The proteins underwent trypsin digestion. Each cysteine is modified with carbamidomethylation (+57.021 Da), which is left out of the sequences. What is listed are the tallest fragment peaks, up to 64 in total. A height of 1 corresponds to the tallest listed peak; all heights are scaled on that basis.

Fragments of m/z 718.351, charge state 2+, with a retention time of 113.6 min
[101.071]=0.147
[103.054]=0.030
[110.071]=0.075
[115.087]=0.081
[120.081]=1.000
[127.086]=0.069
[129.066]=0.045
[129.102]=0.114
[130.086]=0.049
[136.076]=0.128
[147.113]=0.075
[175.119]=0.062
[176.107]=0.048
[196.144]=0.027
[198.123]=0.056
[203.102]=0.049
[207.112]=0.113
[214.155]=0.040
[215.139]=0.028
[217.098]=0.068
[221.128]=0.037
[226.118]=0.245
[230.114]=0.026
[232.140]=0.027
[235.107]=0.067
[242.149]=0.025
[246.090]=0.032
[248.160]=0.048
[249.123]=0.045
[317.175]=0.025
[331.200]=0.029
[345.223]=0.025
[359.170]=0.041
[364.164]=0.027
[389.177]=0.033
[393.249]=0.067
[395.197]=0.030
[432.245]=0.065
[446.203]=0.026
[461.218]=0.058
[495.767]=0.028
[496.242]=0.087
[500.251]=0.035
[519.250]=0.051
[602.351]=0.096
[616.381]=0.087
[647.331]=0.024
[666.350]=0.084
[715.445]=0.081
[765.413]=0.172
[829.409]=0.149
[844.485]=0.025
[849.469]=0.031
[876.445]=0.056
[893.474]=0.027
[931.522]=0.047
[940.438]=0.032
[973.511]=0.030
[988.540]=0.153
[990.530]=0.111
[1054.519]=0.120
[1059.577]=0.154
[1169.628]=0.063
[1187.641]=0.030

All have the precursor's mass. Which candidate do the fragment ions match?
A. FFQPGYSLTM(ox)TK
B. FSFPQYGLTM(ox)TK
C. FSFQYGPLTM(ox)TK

B fits best. b and y ion matches: 4 for A, 8 for B and 6 for C.

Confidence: 99%
Peak labels: 101.071: Q immonium | 120.081: F immonium | 129.102: y1-H2O | 130.086: y1-NH3 | 136.076: Y immonium | 147.113: y1 | 198.123: internal PQ-CO | 207.112: a2 | 215.139: internal LT | 217.098: b2-H2O | 226.118: internal PQ | 235.107: b2 | 248.160: y2 | 364.164: b3-H2O | 389.177: internal PQY | 395.197: y3 | 432.245: y4-CH4SO | 446.203: internal PQYG | 461.218: b4-H2O | 496.242: y4 | 519.250: y9-NH3²⁺ | 602.351: y6-CH4SO | 666.350: y6 | 765.413: y7-CH4SO | 829.409: y7 | 893.474: y8-CH4SO | 940.438: y8-NH3 | 1054.519: y9